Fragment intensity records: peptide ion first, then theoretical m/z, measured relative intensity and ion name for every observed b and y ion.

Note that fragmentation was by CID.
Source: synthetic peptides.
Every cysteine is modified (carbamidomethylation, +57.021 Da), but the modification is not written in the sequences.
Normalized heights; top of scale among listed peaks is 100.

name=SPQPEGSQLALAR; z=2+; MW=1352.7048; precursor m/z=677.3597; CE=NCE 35
Peak,m/z (Th),Abundance %,label
1,246.156,4,y2
2,313.151,3,b3
3,359.240,7,y3
4,379.730,1,y7++
5,410.203,1,b4
6,430.277,10,y4
7,472.762,1,y9++
8,521.288,12,y10++
9,539.246,3,b5
10,543.361,5,y5
11,585.317,9,y11++
12,596.267,1,b6
13,633.844,7,y12++
14,671.420,4,y6
15,683.299,1,b7
16,758.452,3,y7
17,811.358,1,b8
18,815.473,9,y8
19,924.442,2,b9
20,944.516,4,y9
21,995.479,2,b10
22,1041.569,100,y10
23,1108.563,2,b11
24,1169.627,5,y11
25,1179.600,2,b12

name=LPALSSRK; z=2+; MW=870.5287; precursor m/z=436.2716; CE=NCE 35
Peak,m/z (Th),Abundance %,label
1,147.113,6,y1
2,211.144,17,b2
3,239.143,1,y4++
4,282.181,9,b3
5,303.214,1,y2
6,331.203,8,y6++
7,363.219,4,b7++
8,379.730,100,y7++
9,390.246,13,y3
10,395.265,5,b4
11,477.278,19,y4
12,482.297,2,b5
13,569.329,1,b6
14,590.362,12,y5
15,661.399,40,y6
16,725.430,14,b7
17,758.452,5,y7

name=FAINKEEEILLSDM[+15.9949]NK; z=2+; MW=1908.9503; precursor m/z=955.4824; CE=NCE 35
Peak,m/z (Th),Abundance %,label
1,332.197,3,b3
2,408.191,29,y3
3,446.240,7,b4
4,475.255,15,y8++
5,481.235,4,b8++
6,523.218,32,y4
7,537.777,5,b9++
8,539.776,2,y9++
9,574.335,9,b5
10,594.319,4,b10++
11,610.250,100,y5
12,694.377,7,b12++
13,703.377,24,b6
14,723.334,81,y6
15,732.866,8,y12++
16,789.888,30,y13++
17,825.408,9,b14++
18,832.420,41,b7
19,836.418,81,y7
20,846.430,21,y14++
21,881.948,15,y15++
22,882.430,15,b15++
23,949.502,2,y8
24,961.463,6,b8
25,1074.547,56,b9
26,1078.545,29,y9
27,1187.631,50,b10
28,1207.588,44,y10
29,1300.715,94,b11
30,1336.630,62,y11
31,1387.747,23,b12
32,1464.725,17,y12
33,1502.774,38,b13
34,1578.768,9,y13
35,1649.809,4,b14
36,1691.852,3,y14
37,1763.852,2,b15

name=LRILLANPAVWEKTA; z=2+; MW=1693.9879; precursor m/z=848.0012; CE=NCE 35
Peak,m/z (Th),Abundance %,label
1,270.192,2,b2
2,319.198,4,y3
3,383.277,2,b3
4,446.292,4,b8++
5,448.240,4,y4
6,451.243,1,y8++
7,481.811,2,b9++
8,496.361,6,b4
9,508.264,6,y9++
10,531.345,6,b10++
11,600.325,7,y11++
12,609.445,11,b5
13,624.385,7,b11++
14,634.320,22,y5
15,680.482,20,b6
16,688.906,18,b12++
17,713.409,7,y13++
18,733.388,13,y6
19,752.954,16,b13++
20,791.459,15,y14++
21,794.525,94,b7
22,803.477,100,b14++
23,804.425,73,y7
24,891.577,4,b8
25,901.478,18,y8
26,962.615,24,b9
27,1015.521,9,y9
28,1061.683,95,b10
29,1086.558,6,y10
30,1199.642,6,y11
31,1247.762,37,b11
32,1312.726,2,y12
33,1376.805,48,b12
34,1425.810,3,y13
35,1504.900,5,b13
36,1581.911,1,y14

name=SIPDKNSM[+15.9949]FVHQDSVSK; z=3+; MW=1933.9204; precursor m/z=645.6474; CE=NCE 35
Peak,m/z (Th),Abundance %,label
1,201.123,2,b2
2,234.145,1,y2
3,268.140,1,y5++
4,271.153,1,b5++
5,298.176,1,b3
6,328.174,1,b6++
7,332.169,1,y6++
8,333.213,1,y3
9,400.698,1,y7++
10,413.203,1,b4
11,420.245,4,y4
12,445.208,1,b8++
13,450.233,1,y8++
14,523.767,1,y9++
15,535.272,1,y5
16,568.276,1,b10++
17,597.285,1,y10++
18,636.806,23,b11++
19,640.801,1,y11++
20,655.341,1,b6
21,663.331,2,y6
22,697.822,2,y12++
23,700.835,1,b12++
24,742.373,1,b7
25,758.348,4,b13++
26,761.870,6,y13++
27,800.390,5,y7
28,819.383,3,y14++
29,851.399,1,b15++
30,867.909,100,y15++
31,889.408,1,b8
32,894.915,1,b16++
33,899.458,1,y8
34,924.451,1,y16++
35,1036.477,1,b9
36,1046.526,1,y9
37,1135.545,1,b10
38,1193.562,1,y10
39,1280.594,1,y11